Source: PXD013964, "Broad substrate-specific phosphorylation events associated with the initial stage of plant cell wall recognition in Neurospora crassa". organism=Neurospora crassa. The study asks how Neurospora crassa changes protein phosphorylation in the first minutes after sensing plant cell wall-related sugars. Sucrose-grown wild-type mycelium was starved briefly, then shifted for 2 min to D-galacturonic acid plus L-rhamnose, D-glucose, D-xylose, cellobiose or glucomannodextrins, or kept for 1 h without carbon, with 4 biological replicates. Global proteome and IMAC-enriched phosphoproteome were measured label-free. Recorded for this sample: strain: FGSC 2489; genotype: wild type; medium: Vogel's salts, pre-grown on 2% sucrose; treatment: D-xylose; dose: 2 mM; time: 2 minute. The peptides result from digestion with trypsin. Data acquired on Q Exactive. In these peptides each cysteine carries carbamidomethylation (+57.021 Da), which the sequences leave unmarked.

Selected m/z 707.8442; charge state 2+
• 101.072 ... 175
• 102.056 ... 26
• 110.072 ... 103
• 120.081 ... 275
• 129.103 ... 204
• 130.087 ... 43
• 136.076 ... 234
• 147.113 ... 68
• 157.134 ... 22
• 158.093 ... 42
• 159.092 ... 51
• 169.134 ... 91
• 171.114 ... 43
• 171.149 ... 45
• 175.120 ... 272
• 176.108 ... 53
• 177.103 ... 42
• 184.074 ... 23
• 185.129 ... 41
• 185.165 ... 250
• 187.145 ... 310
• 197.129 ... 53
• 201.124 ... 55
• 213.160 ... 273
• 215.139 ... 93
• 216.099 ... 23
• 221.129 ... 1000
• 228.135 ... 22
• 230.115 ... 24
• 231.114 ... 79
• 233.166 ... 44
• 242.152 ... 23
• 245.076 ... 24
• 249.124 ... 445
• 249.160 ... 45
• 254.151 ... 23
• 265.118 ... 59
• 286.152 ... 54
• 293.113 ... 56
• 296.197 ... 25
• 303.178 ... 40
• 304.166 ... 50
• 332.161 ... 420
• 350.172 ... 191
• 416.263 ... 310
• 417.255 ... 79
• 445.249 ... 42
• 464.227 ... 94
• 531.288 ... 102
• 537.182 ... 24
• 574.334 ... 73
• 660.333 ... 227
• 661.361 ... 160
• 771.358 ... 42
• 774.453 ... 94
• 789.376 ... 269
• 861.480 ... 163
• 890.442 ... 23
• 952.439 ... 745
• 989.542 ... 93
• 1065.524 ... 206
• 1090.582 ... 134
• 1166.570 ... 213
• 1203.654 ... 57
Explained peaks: 175.120 (y1+); 303.178 (y2+); 416.263 (y3+); 531.288 (y4+); 660.333 (y5+); 789.376 (y6+); 952.439 (y7+); 1065.524 (y8+); 1166.570 (y9+); 249.124 (b2+); 350.172 (b3+); 158.093 (y1-NH3+); 286.152 (y2-NH3+); 771.358 (y6-H2O+); 231.114 (b2-H2O+); 332.161 (b3-H2O+); 445.249 (b4-H2O+); 221.129 (a2+); 187.145 (internal TI-CO); 197.129 (internal TI-H2O); 215.139 (internal TI); 242.152 (internal LQ); 245.076 (internal ED); 265.118 (internal YE-CO); 293.113 (internal YE); 537.182 (internal YEED); 101.072 (imm Q); 102.056 (imm E); 120.081 (imm F); 136.076 (imm Y)
Likeliest peptide: TFTIYEEDLQR, probability 0.99
PTMs: none
Chemical formula: C63H95N15O22
Monoisotopic mass: 1413.6776 Da
Error: -2.7 ppm
Share of listed intensity explained: 70%
Bond coverage: 9 of 10
From protein: S-adenosyl-L-methionine-dependent methyltransferase (NCU04907, Q7S3W0)
Observed mass: 1413.674 Da